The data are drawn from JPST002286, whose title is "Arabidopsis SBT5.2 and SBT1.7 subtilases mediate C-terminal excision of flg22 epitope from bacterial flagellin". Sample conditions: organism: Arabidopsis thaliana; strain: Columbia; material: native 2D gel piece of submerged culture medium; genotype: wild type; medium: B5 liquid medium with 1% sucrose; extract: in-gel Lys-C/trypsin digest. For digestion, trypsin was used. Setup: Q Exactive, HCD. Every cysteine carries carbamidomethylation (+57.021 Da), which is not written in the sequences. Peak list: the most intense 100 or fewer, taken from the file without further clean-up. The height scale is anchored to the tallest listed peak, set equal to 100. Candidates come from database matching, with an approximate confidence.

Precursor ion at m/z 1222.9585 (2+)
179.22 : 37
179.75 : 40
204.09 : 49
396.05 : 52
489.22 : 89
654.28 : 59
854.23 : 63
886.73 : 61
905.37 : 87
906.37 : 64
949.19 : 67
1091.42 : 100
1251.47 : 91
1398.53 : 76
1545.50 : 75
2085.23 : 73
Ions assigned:
y10	1091.42
y11	1251.47
y4	489.22
y8	905.37
y12	1398.53
y8 iso1	906.37
ID: YGYCGTTDEFCGEGCQAGPCR, 90%
PTMs: only the fixed ones
Formula: C98H141N29O37S4
Monoisotopic mass: 2443.8926 Da
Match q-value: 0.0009